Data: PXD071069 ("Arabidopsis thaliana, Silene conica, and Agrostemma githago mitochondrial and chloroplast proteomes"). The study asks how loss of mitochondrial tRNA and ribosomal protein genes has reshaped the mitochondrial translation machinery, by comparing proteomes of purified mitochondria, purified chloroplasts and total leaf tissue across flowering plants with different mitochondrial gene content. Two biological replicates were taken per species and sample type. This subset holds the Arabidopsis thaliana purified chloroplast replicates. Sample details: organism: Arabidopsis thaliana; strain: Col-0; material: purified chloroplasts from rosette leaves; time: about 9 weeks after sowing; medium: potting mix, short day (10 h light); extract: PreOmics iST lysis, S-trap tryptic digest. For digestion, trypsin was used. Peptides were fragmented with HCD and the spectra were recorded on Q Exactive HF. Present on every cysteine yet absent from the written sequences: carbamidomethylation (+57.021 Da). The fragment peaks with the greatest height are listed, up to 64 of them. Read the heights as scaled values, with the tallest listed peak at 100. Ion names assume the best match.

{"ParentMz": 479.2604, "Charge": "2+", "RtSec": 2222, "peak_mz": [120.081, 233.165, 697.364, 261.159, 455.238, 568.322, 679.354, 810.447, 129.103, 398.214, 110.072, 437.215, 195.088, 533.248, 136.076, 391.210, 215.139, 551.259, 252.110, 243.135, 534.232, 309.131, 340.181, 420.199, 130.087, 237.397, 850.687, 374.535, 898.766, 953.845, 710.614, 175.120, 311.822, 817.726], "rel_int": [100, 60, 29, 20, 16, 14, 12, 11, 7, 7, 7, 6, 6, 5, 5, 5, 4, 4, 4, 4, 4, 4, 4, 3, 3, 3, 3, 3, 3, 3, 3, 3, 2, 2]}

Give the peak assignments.
  398.21 y3
  455.24 y4
  568.32 y5
  810.45 y7
  261.16 b2
  697.36 b6
  129.10 y1-H2O
  130.09 y1-NH3
  679.35 b6-H2O
  340.18 b6-H2O++
  233.17 a2
  195.09 internal GH
  215.14 internal LE-CO
  243.14 internal LE
  252.11 internal HN
  309.13 internal GHN
  437.22 internal ELGH
  110.07 immonium H
  120.08 immonium F

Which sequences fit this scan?
- FLELGHNK - very strong, 99%

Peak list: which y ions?
y3, y4, y5 and y7.

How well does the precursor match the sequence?
Expected m/z 479.2613; deviation -1.8 ppm.

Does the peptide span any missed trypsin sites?
No, none.